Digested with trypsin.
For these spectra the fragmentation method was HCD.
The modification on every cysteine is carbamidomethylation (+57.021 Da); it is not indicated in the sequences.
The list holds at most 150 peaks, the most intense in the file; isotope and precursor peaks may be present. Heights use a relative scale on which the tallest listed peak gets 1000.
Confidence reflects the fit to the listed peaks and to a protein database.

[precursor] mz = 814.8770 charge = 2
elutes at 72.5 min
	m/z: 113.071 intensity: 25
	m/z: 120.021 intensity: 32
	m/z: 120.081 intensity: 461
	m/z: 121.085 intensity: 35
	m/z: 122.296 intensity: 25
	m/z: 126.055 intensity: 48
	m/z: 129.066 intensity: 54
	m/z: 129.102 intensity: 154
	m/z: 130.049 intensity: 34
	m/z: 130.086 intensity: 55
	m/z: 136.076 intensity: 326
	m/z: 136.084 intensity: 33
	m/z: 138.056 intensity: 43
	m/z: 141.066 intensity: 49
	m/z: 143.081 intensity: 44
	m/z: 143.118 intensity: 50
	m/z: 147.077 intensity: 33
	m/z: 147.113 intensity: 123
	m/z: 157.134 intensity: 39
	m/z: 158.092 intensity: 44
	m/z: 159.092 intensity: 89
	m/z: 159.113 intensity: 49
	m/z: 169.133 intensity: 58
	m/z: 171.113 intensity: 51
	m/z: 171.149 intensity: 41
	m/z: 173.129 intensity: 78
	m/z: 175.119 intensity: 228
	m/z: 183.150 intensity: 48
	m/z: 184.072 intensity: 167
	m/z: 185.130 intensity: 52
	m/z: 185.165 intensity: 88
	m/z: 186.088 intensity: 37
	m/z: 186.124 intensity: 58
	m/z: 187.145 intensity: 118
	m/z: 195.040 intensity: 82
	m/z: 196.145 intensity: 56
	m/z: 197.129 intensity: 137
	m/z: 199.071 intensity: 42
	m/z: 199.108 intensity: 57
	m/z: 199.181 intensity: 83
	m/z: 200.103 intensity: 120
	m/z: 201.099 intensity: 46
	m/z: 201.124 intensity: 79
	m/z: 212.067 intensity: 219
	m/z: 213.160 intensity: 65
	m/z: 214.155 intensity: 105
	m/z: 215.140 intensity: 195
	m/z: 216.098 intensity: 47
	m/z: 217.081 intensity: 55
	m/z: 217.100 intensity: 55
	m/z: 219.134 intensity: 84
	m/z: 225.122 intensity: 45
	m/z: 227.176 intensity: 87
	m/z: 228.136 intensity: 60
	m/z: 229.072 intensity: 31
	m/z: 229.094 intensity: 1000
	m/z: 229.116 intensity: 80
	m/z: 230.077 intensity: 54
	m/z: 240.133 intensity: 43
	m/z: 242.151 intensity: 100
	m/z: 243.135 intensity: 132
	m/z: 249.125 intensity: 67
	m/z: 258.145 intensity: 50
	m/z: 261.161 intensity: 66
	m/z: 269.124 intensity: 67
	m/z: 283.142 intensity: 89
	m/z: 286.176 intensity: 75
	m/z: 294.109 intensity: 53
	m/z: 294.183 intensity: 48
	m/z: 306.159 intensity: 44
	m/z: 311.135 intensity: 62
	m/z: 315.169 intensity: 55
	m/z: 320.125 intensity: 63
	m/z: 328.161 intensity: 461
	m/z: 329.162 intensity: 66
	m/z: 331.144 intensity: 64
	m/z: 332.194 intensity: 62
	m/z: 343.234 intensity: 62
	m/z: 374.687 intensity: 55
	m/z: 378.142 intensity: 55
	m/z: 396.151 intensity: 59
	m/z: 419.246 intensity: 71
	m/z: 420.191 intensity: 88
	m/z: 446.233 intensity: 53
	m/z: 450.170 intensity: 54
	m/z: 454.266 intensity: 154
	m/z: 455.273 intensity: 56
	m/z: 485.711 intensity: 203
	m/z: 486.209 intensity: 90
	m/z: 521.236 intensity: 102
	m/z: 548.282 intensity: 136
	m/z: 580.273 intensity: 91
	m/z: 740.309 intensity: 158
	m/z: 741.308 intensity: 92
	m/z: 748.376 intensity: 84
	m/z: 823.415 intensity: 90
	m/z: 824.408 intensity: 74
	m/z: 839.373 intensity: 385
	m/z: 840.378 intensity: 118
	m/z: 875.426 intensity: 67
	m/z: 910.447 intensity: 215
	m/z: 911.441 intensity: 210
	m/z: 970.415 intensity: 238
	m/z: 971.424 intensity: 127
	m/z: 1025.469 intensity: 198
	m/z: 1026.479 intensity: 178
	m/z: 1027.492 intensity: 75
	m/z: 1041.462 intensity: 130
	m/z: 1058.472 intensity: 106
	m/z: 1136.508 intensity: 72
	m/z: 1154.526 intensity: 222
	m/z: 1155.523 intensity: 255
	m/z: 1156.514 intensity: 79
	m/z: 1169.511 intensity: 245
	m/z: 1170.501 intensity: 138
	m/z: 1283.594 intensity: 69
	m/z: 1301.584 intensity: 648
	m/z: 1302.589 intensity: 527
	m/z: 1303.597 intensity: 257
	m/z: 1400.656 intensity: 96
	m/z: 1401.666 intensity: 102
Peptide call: NNVFEDSFQEIMR, 0.99
Theoretical neutral mass: 1627.7301 Da; Precursor mass error: +5.8 ppm; Observed mass: 1627.739 Da
Annotation:
y1: 175.119
y2: 306.159
y3: 419.246
y4: 548.282
y6: 823.415
y7: 910.447
y8: 1025.469
y9: 1154.526
y10: 1301.584
y11: 1400.656
b2: 229.094
b3: 328.161
y1-NH3: 158.092
y9-H2O: 1136.508
b2-NH3: 212.067
b3-NH3: 311.135
a2: 201.099
imm(F): 120.081
imm(F) 13C: 121.085
b3 13C: 329.162
y8 13C: 1026.479
y9 13C: 1155.523
y10 13C: 1302.589
y10 13C2: 1303.597
y11 13C: 1401.666